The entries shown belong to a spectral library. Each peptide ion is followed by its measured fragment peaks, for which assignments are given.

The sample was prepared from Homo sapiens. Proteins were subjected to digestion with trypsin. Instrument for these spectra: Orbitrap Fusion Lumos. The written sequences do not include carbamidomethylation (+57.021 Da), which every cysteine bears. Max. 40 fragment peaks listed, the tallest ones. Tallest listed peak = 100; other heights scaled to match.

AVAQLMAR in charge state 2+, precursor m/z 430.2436
98.984 6
101.071 3 Q immonium
112.087 3 R-NH3 immonium
120.080 3
129.102 13
143.118 80 a2
147.113 4
158.092 4 y1-NH3
159.092 5
171.113 31 b2
175.119 22 y1
178.215 3
183.076 5
185.165 2
200.103 15 internal AQ
208.953 3
218.150 5
229.130 3 y2-NH3
242.150 5 b3
246.156 5 y2
300.668 6
313.187 7 internal AQL
360.027 3
360.170 5 y3-NH3
377.197 18 y3
385.220 3
421.237 10 precursor-H2O++
490.281 44 y4
498.305 5
601.314 12 y5-NH3
603.323 3
618.339 28 y5
654.336 3
656.385 3
672.349 6 y6-NH3
673.344 3
684.380 3
689.375 100 y6
702.410 5
799.442 3
Assignment confidence: 99%

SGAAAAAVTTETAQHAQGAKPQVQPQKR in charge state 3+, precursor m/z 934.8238
175.118 22 y1
178.220 15
214.119 15 internal AAA
216.097 41 b3
242.112 20
269.124 16 b4-H2O
272.171 16
287.135 22 b4
313.150 14
340.161 20 b5-H2O
358.171 46 b5
384.187 17
411.197 27 b6-H2O
429.208 37 b6
482.234 13 b7-H2O
500.246 25 b7
528.328 16 y4
599.309 15 b8
787.437 11
886.480 12 y16++
917.449 24
918.480 13
937.010 13 y17++
937.500 19
980.562 73 y8
1002.019 18
1052.049 34 y19++
1094.062 17 y20-NH3++
1102.578 100 y20++
1108.655 15 y9
1152.111 83 y21++
1187.629 60 y22++
1223.146 58 y23++
1236.712 16 y11
1258.656 18 y24++
1259.165 38 y24++ isotope
1294.671 10
1435.817 14 y13
1436.797 12
1572.857 11 y14
Assignment confidence: 99%

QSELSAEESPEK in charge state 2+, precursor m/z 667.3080
129.102 22 y1-H2O
130.086 8 y1-NH3
147.112 16 y1
160.829 5
171.076 5
175.118 7
178.217 10
181.060 18
188.103 7 a2
198.087 14 b2-H2O
199.070 14 b2-NH3
216.097 100 b2
275.208 8
310.106 6
327.130 6 b3-H2O
328.115 7 b3-NH3
329.183 6
338.180 8
345.139 7 b3
373.208 32 y3
460.241 13 y4
559.806 13
589.274 7 y5
600.228 6
604.364 10
658.306 25 precursor-H2O++
713.315 6
714.290 8
718.318 13 y6
733.398 7
754.373 9
789.359 22 y7
834.447 9
876.393 44 y8
943.388 8 b9-H2O
948.496 11
989.476 17 y9
999.465 7
1005.519 70
1118.586 60
Assignment confidence: 99%